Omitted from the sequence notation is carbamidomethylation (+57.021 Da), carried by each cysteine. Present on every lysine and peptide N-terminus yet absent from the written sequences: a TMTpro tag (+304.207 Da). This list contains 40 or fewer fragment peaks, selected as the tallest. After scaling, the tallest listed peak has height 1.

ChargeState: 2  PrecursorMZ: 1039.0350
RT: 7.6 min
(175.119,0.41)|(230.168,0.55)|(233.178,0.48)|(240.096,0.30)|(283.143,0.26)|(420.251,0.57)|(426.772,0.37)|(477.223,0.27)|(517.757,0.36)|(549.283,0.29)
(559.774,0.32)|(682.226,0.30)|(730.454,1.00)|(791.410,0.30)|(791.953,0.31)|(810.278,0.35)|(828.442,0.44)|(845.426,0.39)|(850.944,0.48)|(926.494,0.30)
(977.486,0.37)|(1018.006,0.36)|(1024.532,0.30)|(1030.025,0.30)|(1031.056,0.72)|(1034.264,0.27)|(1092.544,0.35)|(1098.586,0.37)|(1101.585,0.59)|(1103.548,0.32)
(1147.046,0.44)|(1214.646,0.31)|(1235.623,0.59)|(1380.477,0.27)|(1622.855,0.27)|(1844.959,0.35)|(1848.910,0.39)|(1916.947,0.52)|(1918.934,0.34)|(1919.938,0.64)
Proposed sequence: DENSINGTPDITVEIR
Match probability: 0.90
Elemental formula: C81[13C]7H146N22[15N]2O33
Precursor mass error: -5.1 ppm
Protein match: Glycogen debranching enzyme (AGL, P35573)
Location: 792-807
Taxon: Homo sapiens
Neutral mass: 2076.055 Da
Stretches of unproven order: D1-E2, N3-I5, G7-D10, I11-I15
Fragment ions:
  730.454 y6
  828.442 y7-NH3
  175.119 y1
  845.426 b5-H2O
  977.486 b6
  1214.646 y11
  1030.025 prec-H2O++
  549.283 b2

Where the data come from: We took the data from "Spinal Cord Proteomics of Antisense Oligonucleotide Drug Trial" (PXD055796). Species: Homo sapiens. Sample details: run type: fraction series; material: spinal cord tissue; extract: high-pH reversed-phase peptide fraction; fraction: 43. The digestion used trypsin. Instrument used: Orbitrap Astral. Fragmentation used: HCD.